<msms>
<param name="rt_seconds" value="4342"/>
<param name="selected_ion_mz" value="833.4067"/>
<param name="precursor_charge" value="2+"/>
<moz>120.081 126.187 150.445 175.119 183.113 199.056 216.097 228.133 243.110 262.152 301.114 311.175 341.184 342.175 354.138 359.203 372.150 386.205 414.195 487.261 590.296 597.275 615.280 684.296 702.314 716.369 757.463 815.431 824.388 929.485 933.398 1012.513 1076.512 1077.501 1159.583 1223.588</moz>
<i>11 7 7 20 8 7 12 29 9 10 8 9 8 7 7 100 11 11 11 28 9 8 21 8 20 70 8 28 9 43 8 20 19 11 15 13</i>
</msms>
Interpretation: LNTNFM[+15.9949]NVTQQPSR
Confidence in the match: firm, 99%
Modified residues: oxidation on M6 | Formula: C69H112N22O24S | Error: +2.9 ppm | Explained intensity: 73% | Bonds covered: 10 of 13 | Neutral mass: 1664.799 Da
Matched peaks: 175.12: y1 | 262.15: y2 | 359.20: y3 | 487.26: y4 | 716.37: y6 | 815.43: y7 | 929.49: y8 | 1076.51: y9 | 1223.59: y10 | 228.13: b2 | 590.30: b5 | 342.18: y3-17 | 1012.51: y9-64 | 1159.58: y10-64 | 311.18: b3-18 | 933.40: b8-17 | 824.39: parent-18^2 | 216.10: internal NT | 120.08: immonium F

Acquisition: organism=Arabidopsis thaliana. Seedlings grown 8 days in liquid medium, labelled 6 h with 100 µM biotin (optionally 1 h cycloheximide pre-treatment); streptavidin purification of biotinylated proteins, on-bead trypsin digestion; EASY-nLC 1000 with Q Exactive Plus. Experimental condition: material: seedlings; time: 8 days growth, 6 h biotin labelling; medium: liquid medium; extract: streptavidin-purified biotinylated proteins, on-bead trypsin digest. The digest was prepared with trypsin. Instrument for these spectra: Q Exactive Plus.